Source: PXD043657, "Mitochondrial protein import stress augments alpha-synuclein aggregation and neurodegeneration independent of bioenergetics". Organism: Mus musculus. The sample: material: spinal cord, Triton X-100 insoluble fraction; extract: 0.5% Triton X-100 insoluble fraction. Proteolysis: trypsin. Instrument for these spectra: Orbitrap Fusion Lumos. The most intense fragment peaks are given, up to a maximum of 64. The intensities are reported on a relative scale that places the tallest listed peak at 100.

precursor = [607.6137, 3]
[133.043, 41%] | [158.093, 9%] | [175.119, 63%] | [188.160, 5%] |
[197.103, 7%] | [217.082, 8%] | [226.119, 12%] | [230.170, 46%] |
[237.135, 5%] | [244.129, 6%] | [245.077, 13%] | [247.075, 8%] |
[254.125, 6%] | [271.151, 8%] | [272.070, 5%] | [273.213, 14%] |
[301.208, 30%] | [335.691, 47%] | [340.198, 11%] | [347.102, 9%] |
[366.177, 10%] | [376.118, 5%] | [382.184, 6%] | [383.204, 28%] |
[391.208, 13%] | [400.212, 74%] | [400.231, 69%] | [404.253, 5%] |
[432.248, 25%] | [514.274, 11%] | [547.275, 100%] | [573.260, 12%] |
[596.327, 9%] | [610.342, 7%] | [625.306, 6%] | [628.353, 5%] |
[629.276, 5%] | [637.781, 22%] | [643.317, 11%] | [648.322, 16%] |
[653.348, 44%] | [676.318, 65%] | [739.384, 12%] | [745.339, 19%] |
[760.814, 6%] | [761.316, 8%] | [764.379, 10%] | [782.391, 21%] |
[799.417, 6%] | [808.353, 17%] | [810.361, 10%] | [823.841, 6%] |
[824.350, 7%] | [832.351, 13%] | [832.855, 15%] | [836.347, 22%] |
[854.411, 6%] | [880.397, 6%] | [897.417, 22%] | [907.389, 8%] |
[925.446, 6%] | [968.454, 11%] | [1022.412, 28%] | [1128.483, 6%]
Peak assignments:
y1 175.119
y3 400.231
y6^2 335.691
y7 799.417
y7^2 400.212
y10^2 573.260
y11^2 637.781
y13^2 760.814
b1 301.208
b2 432.248
b3 547.275
b4 676.318
b5 836.347
b6 907.389
b7 1022.412
y1-17 158.093
y3-17 383.204
y5-17 596.327
y6-17 653.348
y7-17 782.391
y7-18^2 391.208
y8-17 897.417
y9-17 968.454
y10-17 1128.483
a1 273.213
a2 404.253
a4 648.322
a5 808.353
internal DE-28 217.082
internal PQ 226.119
internal DE 245.077
internal MD 247.075
internal GGR 271.151
internal C(cam)AD 347.102
internal MDE 376.118
imm(C(cam)) 133.043
intact tag 230.170
y13^2 13C 761.316
Rank 1: (tmt)-AMDEC(cam)ADEGGRPQR 99%
Modifications: a TMT 6/10/11-plex tag on the N-terminus and carbamidomethylation on C5 | Calculated monoisotopic mass: 1819.8144 Da | Explained intensity: 81% | Cleavages seen: 10 of 13 | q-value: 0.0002 | Protein match: Laminin subunit gamma-1 (Lamc1, P02468) | Residues: 34-47 | Measured neutral mass: 1819.819 Da